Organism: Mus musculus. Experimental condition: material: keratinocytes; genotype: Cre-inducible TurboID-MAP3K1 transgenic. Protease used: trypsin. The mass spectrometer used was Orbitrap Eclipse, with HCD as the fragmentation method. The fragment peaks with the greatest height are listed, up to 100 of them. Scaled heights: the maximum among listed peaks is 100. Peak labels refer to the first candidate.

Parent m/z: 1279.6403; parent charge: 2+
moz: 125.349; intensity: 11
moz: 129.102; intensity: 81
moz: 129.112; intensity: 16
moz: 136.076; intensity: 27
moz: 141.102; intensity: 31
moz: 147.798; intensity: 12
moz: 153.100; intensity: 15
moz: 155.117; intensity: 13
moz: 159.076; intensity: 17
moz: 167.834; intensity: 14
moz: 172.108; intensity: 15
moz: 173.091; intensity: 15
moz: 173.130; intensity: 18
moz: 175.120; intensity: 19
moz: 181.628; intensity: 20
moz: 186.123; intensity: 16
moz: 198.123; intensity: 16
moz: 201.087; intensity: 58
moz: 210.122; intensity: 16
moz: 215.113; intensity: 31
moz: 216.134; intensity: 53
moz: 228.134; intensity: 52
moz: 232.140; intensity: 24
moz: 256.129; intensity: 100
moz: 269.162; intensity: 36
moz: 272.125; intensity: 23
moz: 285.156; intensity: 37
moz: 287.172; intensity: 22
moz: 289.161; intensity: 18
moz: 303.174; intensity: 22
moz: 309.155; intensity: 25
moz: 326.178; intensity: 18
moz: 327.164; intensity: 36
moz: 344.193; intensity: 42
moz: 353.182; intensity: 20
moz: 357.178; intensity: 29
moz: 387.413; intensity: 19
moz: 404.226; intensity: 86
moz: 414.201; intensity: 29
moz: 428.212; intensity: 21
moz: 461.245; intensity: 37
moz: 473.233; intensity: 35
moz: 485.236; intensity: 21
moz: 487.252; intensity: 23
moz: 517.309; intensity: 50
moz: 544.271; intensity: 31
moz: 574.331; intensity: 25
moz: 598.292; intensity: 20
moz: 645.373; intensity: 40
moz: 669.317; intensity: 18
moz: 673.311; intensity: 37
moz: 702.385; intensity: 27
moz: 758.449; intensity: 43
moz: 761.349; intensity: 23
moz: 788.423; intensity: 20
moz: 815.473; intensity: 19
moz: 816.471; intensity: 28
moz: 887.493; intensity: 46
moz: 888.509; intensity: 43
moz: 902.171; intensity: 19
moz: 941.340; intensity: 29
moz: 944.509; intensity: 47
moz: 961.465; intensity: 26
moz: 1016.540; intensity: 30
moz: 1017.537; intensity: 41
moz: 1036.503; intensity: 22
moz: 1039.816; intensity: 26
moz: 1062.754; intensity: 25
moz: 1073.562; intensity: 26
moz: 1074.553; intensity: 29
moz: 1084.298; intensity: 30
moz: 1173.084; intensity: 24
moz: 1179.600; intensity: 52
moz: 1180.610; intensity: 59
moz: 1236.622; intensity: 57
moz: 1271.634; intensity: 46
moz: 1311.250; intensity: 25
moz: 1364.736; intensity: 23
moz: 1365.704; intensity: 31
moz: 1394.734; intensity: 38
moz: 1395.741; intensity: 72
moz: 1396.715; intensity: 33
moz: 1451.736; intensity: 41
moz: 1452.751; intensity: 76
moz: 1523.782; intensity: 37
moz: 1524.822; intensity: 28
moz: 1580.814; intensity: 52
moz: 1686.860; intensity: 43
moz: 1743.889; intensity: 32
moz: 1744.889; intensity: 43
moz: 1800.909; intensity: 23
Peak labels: 175.12 -> y1, 232.14 -> y2, 303.17 -> y3, 404.23 -> y4, 517.31 -> y5, 645.37 -> y6, 758.45 -> y7, 887.49 -> y8, 1016.54 -> y9, 1179.60 -> y10, 1394.73 -> y12, 216.13 -> b2, 287.17 -> b3, 473.23 -> b4, 544.27 -> b5, 673.31 -> b6, 1036.50 -> b9, 215.11 -> y2-NH3, 198.12 -> b2-H2O, 269.16 -> b3-H2O, 344.19 -> int. QSK, 129.11 -> R immonium, 136.08 -> Y immonium, 1180.61 -> y10 iso1
Peptide: SKAE[Carbamidomethyl]AESLYQSKYEELQITAGR (prob. 65%); alternatively SKAEAE[Carbamidomethyl]SLYQSKYEELQITAGR (prob. 5%)
The fragments leave the site open.